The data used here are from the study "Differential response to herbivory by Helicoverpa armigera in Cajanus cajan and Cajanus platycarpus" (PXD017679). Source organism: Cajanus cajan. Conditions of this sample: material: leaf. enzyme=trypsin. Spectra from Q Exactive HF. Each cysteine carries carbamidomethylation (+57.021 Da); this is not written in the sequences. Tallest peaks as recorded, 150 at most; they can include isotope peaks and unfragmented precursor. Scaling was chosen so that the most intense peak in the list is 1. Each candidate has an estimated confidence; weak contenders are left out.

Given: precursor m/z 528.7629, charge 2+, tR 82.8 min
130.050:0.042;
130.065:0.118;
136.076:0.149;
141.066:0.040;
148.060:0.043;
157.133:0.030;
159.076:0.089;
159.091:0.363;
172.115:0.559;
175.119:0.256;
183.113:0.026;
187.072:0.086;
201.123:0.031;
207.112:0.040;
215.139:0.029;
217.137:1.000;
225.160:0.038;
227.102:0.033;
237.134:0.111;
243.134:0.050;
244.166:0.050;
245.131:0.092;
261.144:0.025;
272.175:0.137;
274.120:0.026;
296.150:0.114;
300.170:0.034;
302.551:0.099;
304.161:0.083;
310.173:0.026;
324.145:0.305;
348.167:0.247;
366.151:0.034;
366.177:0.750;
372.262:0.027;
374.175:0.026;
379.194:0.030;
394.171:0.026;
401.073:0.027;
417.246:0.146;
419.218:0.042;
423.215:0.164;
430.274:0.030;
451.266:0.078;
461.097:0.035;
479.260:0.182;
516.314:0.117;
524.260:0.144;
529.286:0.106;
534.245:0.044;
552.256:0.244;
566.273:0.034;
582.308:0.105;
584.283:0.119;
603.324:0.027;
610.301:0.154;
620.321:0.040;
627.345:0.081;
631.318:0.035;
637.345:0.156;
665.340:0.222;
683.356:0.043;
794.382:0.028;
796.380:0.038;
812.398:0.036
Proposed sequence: MLEVHWIE, probability 0.99
PTMs: none; Calculated mass: 1055.5110 Da; Explained intensity: 52%; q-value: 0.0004; From protein: Prolyl endopeptidase (KK1_019404, A0A151TCM7); Position in protein: 723-730; Stretches of unproven order: M1-L2
Marked peaks:
130.050 y1-H2O
148.060 y1
159.091 W immonium
217.137 a2
243.134 y2-H2O
245.131 b2
261.144 y2
348.167 internal-EVH-H2O
366.177 internal-EVH
374.175 b3
423.215 internal-VHW
479.260 internal-LEVH
552.256 internal-EVHW
566.273 y4-H2O
582.308 a5
584.283 y4
610.301 b5
665.340 y5-H2O
683.356 y5
794.382 y6-H2O
796.380 b6
812.398 y6